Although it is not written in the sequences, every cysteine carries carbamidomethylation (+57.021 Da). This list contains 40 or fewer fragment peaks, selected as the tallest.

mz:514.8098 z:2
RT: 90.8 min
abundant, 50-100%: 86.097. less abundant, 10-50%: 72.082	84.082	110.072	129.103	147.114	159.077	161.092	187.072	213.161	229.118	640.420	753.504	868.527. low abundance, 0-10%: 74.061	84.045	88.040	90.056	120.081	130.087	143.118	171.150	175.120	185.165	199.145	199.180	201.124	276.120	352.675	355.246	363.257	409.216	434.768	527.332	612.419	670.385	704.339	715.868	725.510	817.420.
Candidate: VVRTALLDAA 99%
Calculated monoisotopic mass: 1027.6026 Da
Precursor error: +2.4 ppm
Intensity explained: 72%
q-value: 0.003
Protein match: 60 kDa heat shock protein, mitochondrial (Hspd1, P63038)
Taxon: Mus musculus
Observed mass: 1027.605 Da
Order not shown by the fragments: T4-A5
Ion assignments: immonium V (72.082) | immonium T (74.061) | immonium L/I (86.097) | immonium D (88.040) | y1 (90.056) | int. DA-28 (159.077) | y2 (161.092) | a2 (171.150) | int. DA (187.072) | b2 (199.145) | int. LD-28 (201.124) | int. LD (229.118) | y3 (276.120) | b3 (355.246) | b8(2+) (434.768) | b5 (527.332) | a6 (612.419) | b6 (640.420) | a7 (725.510) | b7 (753.504) | b8 (868.527)

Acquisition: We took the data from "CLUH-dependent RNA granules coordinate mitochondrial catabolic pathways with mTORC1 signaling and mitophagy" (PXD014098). Organism of origin: Mus musculus. Conditions of this sample: material: primary hepatocytes; genotype: liver-specific Cluh knockout. Protein cleavage by trypsin. Spectra were recorded on Q Exactive using HCD fragmentation.